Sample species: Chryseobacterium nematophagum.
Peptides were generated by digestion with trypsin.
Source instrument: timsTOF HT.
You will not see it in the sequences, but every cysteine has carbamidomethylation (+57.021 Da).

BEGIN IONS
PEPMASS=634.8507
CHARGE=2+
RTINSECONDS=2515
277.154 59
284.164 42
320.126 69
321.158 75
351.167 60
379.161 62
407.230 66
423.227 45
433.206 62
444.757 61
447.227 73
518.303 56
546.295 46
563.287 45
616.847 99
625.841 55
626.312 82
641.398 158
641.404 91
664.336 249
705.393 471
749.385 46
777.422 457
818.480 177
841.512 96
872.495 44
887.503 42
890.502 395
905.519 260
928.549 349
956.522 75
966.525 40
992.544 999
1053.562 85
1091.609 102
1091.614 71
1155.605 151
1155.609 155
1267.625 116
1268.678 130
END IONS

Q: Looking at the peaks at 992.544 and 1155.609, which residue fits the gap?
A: The gap equals 163.065 and corresponds to tyrosine (Y), which has a residue mass of 163.063.

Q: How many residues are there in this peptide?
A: 11 residues in total.

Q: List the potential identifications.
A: IYSSIGQLIM(ox)K
Reliability: 99%

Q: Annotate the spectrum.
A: 277.154 [b2], 407.230 [y3], 433.206 [b4-H2O], 546.295 [b5-H2O], 625.841 [p-H2O++], 641.398 [y6-CH4SO], 705.393 [y6], 749.385 [b7], 818.480 [y7], 841.512 [y8-CH4SO], 887.503 [y8-H2O], 905.519 [y8], 928.549 [y9-CH4SO], 992.544 [y9], 1091.609 [y10-CH4SO], 1155.609 [y10]

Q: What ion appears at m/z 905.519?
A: m/z 905.519 is assigned as y8, that is, the last 8 residues (SIGQLIMK), charge 1+.

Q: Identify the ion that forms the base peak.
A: m/z 992.544 is identified as y9, representing the last 9 residues (SSIGQLIMK), charge 1+.

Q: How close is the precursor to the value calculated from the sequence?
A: Theory gives m/z 634.8496; the error is then +1.8 ppm.

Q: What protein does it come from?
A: T9SS C-terminal target domain-containing protein (D1631_17420, A0A3M7TKX8), residues 921 to 931; the same sequence is also encoded elsewhere (other genes: 1).